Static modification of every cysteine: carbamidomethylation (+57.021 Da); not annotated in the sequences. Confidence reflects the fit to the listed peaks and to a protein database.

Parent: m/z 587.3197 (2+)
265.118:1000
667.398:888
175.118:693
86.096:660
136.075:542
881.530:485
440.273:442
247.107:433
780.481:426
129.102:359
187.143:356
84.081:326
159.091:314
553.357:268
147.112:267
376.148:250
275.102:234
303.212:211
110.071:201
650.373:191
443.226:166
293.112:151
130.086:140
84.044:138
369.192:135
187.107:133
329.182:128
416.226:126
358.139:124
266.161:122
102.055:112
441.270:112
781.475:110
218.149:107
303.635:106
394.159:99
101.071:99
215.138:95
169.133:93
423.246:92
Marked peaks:
m/z 175.118: y1 +R
m/z 303.212: y2 +K
m/z 440.273: y3 +H
m/z 553.357: y4 +I
m/z 667.398: y5 +N
m/z 780.481: y6 +I
m/z 881.530: y7 +T
m/z 441.270: y7(2+)
m/z 293.112: b2 +EY
m/z 394.159: b3 +T
m/z 423.246: y3-17
m/z 650.373: y5-17
m/z 275.102: b2-18
m/z 376.148: b3-18
m/z 102.055: a1
m/z 265.118: a2
m/z 187.143: internal-TI-28
m/z 215.138: internal-TI
m/z 266.161: internal-HK
m/z 329.182: internal-TIN
m/z 84.044: immonium E-18
m/z 84.081: immonium K-17
m/z 86.096: immonium L/I
m/z 110.071: immonium H
m/z 136.075: immonium Y
Hits:
#1 EYTINIHKR - very high, 99%
Calculated mass: 1172.6302 Da
Precursor error: -4.6 ppm
Matched intensity: 75%
Cleavages seen: 7 of 8
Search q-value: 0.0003
Protein match: Large ribosomal subunit protein eL31 (RPL31, P62899)
Taxon: Homo sapiens
Measured neutral mass: 1172.625 Da
Stretches of unproven order: E1-Y2

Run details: The study's record names Caenorhabditis elegans and Homo sapiens. Proteolysis: trypsin. Acquisition: HCD on Q Exactive HF.